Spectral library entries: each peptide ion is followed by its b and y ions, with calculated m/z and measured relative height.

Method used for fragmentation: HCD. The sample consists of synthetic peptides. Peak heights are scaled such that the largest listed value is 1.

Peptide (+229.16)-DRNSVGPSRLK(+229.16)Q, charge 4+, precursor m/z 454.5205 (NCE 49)
147.0764 -- 0.26 "y(1)"
251.1528 -- 0.52 "b(2)^2+"
308.1742 -- 0.24 "b(3)^2+"
345.1971 -- 0.85 "b(1)"
351.6902 -- 0.51 "b(4)^2+"
400.2212 -- 0.10 "b(9)^3+"
401.2245 -- 0.15 "b(5)^2+"
429.7352 -- 1.00 "b(6)^2+"
430.7794 -- 0.08 "y(5)^2+"
437.9159 -- 0.03 "b(10)^3+"
478.2616 -- 0.09 "b(7)^2+"
479.3058 -- 0.10 "y(6)^2+"
501.2982 -- 0.13 "b(2)"
504.3343 -- 0.47 "y(2)"
507.8165 -- 0.32 "y(7)^2+"
521.7776 -- 0.21 "b(8)^2+"
557.3507 -- 0.08 "y(8)^2+"
615.3412 -- 0.06 "b(3)"
617.4184 -- 0.18 "y(3)"
656.3702 -- 0.08 "b(10)^2+"
1042.5479 -- 0.04 "b(8)"

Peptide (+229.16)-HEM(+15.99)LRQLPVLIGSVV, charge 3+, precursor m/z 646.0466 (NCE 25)
118.0863 -- 0.02 "y(1)"
217.1547 -- 0.09 "y(2)"
361.2082 -- 0.03 "y(4)"
474.2922 -- 0.03 "y(5)"
577.3211 -- 0.04 "b(7)^2+"
675.3817 -- 0.31 "b(9)^2+"
731.9237 -- 1.00 "b(10)^2+"
788.4658 -- 0.23 "b(11)^2+"
816.9765 -- 0.14 "b(12)^2+"
860.4925 -- 0.33 "b(13)^2+"
910.0267 -- 0.05 "b(14)^2+"

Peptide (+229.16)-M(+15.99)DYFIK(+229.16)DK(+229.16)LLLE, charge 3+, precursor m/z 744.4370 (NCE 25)
148.0604 -- 0.04 "y(1)"
261.1445 -- 0.04 "y(2)"
374.2286 -- 0.07 "y(3)"
377.2056 -- 0.05 "b(1)"
492.2325 -- 0.32 "b(2)"
636.8568 -- 0.14 "b(6)^2+"
658.9313 -- 0.09 "y(7)^2+"
694.3702 -- 1.00 "b(7)^2+"
715.4733 -- 0.04 "y(8)^2+"
789.0076 -- 0.05 "y(9)^2+"
844.5705 -- 0.54 "y(5)"
870.5392 -- 0.71 "y(10)^2+"
928.0527 -- 0.14 "y(11)^2+"
929.5412 -- 0.04 "b(9)^2+"
959.5975 -- 0.07 "y(6)"
986.0833 -- 0.04 "b(10)^2+"

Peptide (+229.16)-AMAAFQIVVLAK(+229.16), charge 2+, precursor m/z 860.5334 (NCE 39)
301.2073 -- 0.68 "b(1)"
376.2757 -- 0.86 "y(1)"
432.2478 -- 0.68 "b(2)"
447.3128 -- 0.76 "y(2)"
503.2849 -- 0.86 "b(3)"
560.3969 -- 0.74 "y(3)"
574.3220 -- 0.95 "b(4)"
659.4653 -- 0.57 "y(4)"
721.3904 -- 0.54 "b(5)"
758.5338 -- 0.52 "y(5)"
849.4490 -- 1.00 "b(6)"
871.6178 -- 0.26 "y(6)"
962.5331 -- 0.55 "b(7)"
999.6764 -- 0.17 "y(7)"
1061.6016 -- 0.48 "b(8)"
1146.7448 -- 0.14 "y(8)"
1160.6699 -- 0.25 "b(9)"
1217.7819 -- 0.08 "y(9)"
1273.7540 -- 0.10 "b(10)"
1288.8190 -- 0.07 "y(10)"
1344.7911 -- 0.03 "b(11)"
1419.8595 -- 0.04 "y(11)"

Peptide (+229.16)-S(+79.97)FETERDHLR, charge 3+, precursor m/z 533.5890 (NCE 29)
175.1190 -- 0.50 "y(1)"
288.2030 -- 0.05 "y(2)"
348.6986 -- 0.22 "y(5)^2+"
397.1686 -- 0.17 "b(1)"
413.2199 -- 0.07 "y(6)^2+"
425.2619 -- 0.64 "y(3)"
463.7438 -- 0.64 "y(7)^2+"
528.2651 -- 1.00 "y(8)^2+"
530.2391 -- 0.10 "b(6)^2+"
540.2889 -- 0.07 "y(4)"
587.7526 -- 0.70 "b(7)^2+"
601.7993 -- 0.30 "y(9)^2+"
656.2820 -- 0.19 "b(8)^2+"
673.2796 -- 0.14 "b(3)"
712.8241 -- 0.15 "b(9)^2+"

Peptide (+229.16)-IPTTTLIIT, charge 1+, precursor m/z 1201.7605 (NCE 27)
343.2543 -- 0.33 "b(1)"
440.3070 -- 0.01 "b(2)"
541.3547 -- 0.05 "b(3)"
642.4024 -- 0.09 "b(4)"
743.4501 -- 0.18 "b(5)"
856.5341 -- 0.51 "b(6)"
859.5135 -- 0.23 "y(8)"
969.6182 -- 1.00 "b(7)"
1082.7023 -- 0.84 "b(8)"

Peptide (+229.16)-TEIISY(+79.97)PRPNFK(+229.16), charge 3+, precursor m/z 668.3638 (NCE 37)
331.2179 -- 0.36 "b(1)"
367.7236 -- 0.28 "y(4)^2+"
376.2757 -- 0.61 "y(1)"
460.2605 -- 0.78 "b(2)"
494.3005 -- 0.23 "y(6)^2+"
523.3442 -- 0.34 "y(2)"
573.3445 -- 0.54 "b(3)"
615.8153 -- 0.09 "y(7)^2+"
635.3257 -- 0.29 "b(8)^2+"
637.3871 -- 0.19 "y(3)"
659.3314 -- 0.25 "y(8)^2+"
686.4286 -- 0.43 "b(4)"
715.8734 -- 0.22 "y(9)^2+"
734.4398 -- 1.00 "y(4)"
740.8736 -- 0.08 "b(10)^2+"
772.4154 -- 0.17 "y(10)^2+"
836.9367 -- 0.06 "y(11)^2+"
987.5937 -- 0.06 "y(6)"
1016.4903 -- 0.11 "b(6)"
1317.6554 -- 0.06 "y(8)"

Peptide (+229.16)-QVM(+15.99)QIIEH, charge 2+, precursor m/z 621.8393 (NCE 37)
156.0768 -- 1.00 "y(1)"
285.1194 -- 0.26 "y(2)"
358.2288 -- 0.17 "b(1)"
398.2034 -- 0.10 "y(3)"
457.2972 -- 0.24 "b(2)"
604.3326 -- 0.19 "b(3)"
732.3912 -- 0.38 "b(4)"
845.4752 -- 0.28 "b(5)"
958.5593 -- 0.08 "b(6)"
1087.6019 -- 0.07 "b(7)"

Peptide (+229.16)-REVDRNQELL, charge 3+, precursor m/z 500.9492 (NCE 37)
132.1019 -- 0.47 "y(1)"
193.6393 -- 0.11 "b(1)^2+"
245.1860 -- 0.13 "y(2)"
258.1606 -- 0.15 "b(2)^2+"
307.6948 -- 0.04 "b(3)^2+"
365.2083 -- 0.43 "b(4)^2+"
386.2713 -- 0.02 "b(1)"
443.2588 -- 0.11 "b(5)^2+"
500.2803 -- 0.55 "b(6)^2+"
564.3096 -- 0.17 "b(7)^2+"
628.8309 -- 1.00 "b(8)^2+"
685.3729 -- 0.17 "b(9)^2+"
729.4092 -- 0.08 "b(4)"
772.4312 -- 0.09 "y(6)"
887.4581 -- 0.02 "y(7)"
986.5266 -- 0.06 "y(8)"